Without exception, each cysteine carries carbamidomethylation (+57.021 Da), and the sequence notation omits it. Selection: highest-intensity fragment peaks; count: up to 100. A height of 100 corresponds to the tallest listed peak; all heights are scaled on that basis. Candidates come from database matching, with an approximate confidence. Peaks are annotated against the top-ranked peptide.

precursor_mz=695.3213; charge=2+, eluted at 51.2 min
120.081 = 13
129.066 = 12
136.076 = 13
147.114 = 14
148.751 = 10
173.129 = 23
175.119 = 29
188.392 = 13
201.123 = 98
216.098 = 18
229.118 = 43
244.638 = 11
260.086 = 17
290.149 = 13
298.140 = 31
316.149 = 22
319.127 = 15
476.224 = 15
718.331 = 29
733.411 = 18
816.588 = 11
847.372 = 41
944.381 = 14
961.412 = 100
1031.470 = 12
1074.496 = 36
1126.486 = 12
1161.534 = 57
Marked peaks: 175.12 is y1 +R, 290.15 is y2 +D, 476.22 is y3 +W, 718.33 is y5 +NQ, 847.37 is y6 +E, 961.41 is y7 +N, 1074.50 is y8 +L, 1161.53 is y9 +S, 229.12 is b2 +DL, 316.15 is b3 +S, 944.38 is y7-NH3, 298.14 is b3-H2O, 201.12 is a2
Hits:
1. DLSLNENQWDR [near certain, 99%]
Calculated mass: 1388.6321 Da
Bonds covered: 8 of 10
From protein: DNA, SC010 (AO090010000182, Q2TXE1)
Position in protein: 97-107
Precursor neutral mass: 1388.628 Da
Termini: one end was not made by the enzyme
Order not shown by the fragments: D1-L2, N7-Q8

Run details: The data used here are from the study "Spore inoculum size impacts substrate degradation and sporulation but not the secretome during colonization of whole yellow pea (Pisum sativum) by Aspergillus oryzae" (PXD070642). The study covers Lathyrus oleraceus and Aspergillus oryzae RIB40. Sample details: material: aqueous extract of colonized pea; time: 7 days; medium: whole yellow pea (solid-state fermentation). The peptides result from digestion with trypsin. Spectra from Orbitrap Exploris 480.